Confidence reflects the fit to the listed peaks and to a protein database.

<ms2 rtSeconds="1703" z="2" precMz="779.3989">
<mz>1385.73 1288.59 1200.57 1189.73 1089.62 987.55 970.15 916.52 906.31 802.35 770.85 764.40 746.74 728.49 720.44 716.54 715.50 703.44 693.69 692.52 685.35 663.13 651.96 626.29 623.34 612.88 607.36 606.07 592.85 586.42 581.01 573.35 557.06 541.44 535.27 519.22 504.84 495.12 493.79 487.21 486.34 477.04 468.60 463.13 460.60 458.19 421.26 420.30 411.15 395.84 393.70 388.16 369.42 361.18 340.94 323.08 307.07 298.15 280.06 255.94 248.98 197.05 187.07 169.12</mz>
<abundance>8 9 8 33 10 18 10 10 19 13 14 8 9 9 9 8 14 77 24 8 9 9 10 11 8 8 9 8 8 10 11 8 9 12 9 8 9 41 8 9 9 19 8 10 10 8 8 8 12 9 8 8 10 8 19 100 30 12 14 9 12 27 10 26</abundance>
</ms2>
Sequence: TAPVTTANVPADWSK
Estimated probability: 0.99
Other contenders: nothing close
PTMs: none; Calculated monoisotopic mass: 1556.7835 Da; Error: -0.1 ppm; Share of listed intensity explained: 25%; Protein match: Fibronectin type III domain protein (Ccel_0648, B8I7A5); Protein positions: 1446-1460; Measured neutral mass: 1556.783 Da; Order taken from the database: T1-A2, W13-K15
Fragment matches: 420.30 y3; 535.27 y4; 606.07 y5; 703.44 y6; 802.35 y7; 916.52 y8; 987.55 y9; 1189.73 y11; 1288.59 y12; 1385.73 y13; 693.69 y13++; 369.42 b4; 685.35 y6-H2O

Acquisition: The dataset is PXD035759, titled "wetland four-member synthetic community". Conditions of this sample: organism: Ruminiclostridium cellulolyticum + Desulfovibrio vulgaris + Methanospirillum hungatei + Methanosaeta concilii; strain: H10 + Hildenborough + JF-1 + GP6; material: cells (quad-culture cell pellet); medium: modified VM medium with 10 g/L cellulose. The proteins had been digested by trypsin. How were the spectra acquired? On LTQ Orbitrap Elite, using HCD. Fragments were measured at unit resolution, so match them within 0.5 m/z.